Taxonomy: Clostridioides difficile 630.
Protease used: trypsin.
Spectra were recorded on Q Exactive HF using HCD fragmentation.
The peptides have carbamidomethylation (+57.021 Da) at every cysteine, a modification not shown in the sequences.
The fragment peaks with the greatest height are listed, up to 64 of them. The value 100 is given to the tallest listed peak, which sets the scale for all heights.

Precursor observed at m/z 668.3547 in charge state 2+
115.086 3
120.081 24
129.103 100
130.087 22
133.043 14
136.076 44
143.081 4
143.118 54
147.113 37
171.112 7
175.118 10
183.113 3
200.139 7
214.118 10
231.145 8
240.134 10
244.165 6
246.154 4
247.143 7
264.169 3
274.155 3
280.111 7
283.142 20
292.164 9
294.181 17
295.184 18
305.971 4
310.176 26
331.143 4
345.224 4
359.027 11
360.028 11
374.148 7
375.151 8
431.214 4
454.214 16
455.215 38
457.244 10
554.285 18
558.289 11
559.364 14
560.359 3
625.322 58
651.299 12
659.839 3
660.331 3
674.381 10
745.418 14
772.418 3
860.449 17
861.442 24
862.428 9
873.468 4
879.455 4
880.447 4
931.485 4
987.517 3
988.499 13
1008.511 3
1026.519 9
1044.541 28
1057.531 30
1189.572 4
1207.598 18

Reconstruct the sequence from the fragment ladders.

The precursor at m/z 668.3547, charge 2+, has a neutral mass of 1334.695 Da.

Starting from water plus a proton (19.018), the y series reads from the C-terminus:
y1 147.113: +128.095 = K
y2 310.176: +163.063 = Y
y3 457.244: +147.068 = F
y4 558.289: +101.045 = T
y6 772.418: +214.129 = tentatively L/I + T, order unknown
y7 873.468: +101.050 = T
y8 987.517: +114.049 = N
y9 1044.541: +57.024 = G
y10 1207.598: +163.057 = Y
Beyond the last y ion, up to the whole peptide (MH+): 128.10 = K

b series, reading in from the N-terminus, initial value a proton (1.007):
b2 292.164: +291.157 = tentatively K + Y, order unknown
b? 879.455: +587.291 = a gap of unknown composition
b? 1026.519: +147.064 = F
b? 1189.572: +163.053 = Y
Last b -> MH+ - H2O (whole peptide): 128.12 = K

So far the sequence reads KYGNT{214.129}TFYK, with masses in place of the unread parts.

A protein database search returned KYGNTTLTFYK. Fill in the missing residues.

- TL: calculated 214.132, observed 214.129
Whole peptide: calculated 1334.687 Da, measured 1334.695.

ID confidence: highly likely
Explained peaks: y1 (147.113), y2 (310.176), y3 (457.244), y4 (558.289), y6 (772.418), y7 (873.468), y8 (987.517), y9 (1044.541), y10 (1207.598), b2 (292.164), b8 (879.455), b9 (1026.519), b10 (1189.572), y1-H2O (129.103), y1-NH3 (130.087), b2-H2O (274.155), b8-H2O (861.442), b8-NH3 (862.428), b9-H2O (1008.511), a2 (264.169), parent-NH3^2 (659.839), Imm-F (120.081), Imm-Y (136.076)